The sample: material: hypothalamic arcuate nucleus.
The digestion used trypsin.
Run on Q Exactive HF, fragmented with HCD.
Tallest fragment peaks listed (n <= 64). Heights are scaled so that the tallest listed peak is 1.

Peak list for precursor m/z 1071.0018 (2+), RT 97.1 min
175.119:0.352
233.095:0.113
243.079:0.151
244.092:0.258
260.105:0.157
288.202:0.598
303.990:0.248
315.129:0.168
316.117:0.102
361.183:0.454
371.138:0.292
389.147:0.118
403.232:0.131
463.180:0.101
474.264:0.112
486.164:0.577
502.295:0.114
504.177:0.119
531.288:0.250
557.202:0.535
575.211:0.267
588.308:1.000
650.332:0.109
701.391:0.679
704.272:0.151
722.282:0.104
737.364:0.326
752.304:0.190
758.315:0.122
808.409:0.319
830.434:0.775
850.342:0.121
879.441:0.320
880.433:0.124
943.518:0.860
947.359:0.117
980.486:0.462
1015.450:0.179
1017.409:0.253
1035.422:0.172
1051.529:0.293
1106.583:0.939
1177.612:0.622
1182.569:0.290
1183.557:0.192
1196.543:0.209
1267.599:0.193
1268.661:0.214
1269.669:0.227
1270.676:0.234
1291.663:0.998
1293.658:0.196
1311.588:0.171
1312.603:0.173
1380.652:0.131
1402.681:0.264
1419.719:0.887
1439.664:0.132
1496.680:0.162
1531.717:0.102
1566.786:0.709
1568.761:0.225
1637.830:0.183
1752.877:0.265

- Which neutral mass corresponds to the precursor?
  2139.989 Da, found by subtracting 1.00728 from the m/z and multiplying the difference by 2.

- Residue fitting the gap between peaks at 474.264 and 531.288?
  The gap equals 57.024 and corresponds to glycine (G), which has a residue mass of 57.021.

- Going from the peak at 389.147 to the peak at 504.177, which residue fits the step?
  The gap is 115.030, which matches aspartate (D), residue mass 115.027.

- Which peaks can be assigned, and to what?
  y1 = 175.119 | y3 = 361.183 | y4 = 474.264 | y5 = 531.288 | y6 = 588.308 | y7 = 701.391 | y8 = 830.434 | y9 = 943.518 | y10 = 1106.583 | y11 = 1177.612 | y12 = 1291.663 | y13 = 1419.719 | y14 = 1566.786 | y15 = 1637.830 | y16 = 1752.877 | b3 = 389.147 | b4 = 504.177 | b5 = 575.211 | b6 = 722.282 | b7 = 850.342 | b9 = 1035.422 | y13-NH3 = 1402.681 | b2-H2O = 243.079 | b3-H2O = 371.138 | b4-H2O = 486.164 | b5-H2O = 557.202 | b6-H2O = 704.272 | b8-NH3 = 947.359 | b9-H2O = 1017.409 | a2 = 233.095 | internal QD = 244.092 | internal MQ = 260.105 | internal QDA = 315.129

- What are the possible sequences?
  EMQDAFQNAYLELGGLGER
ID confidence: confident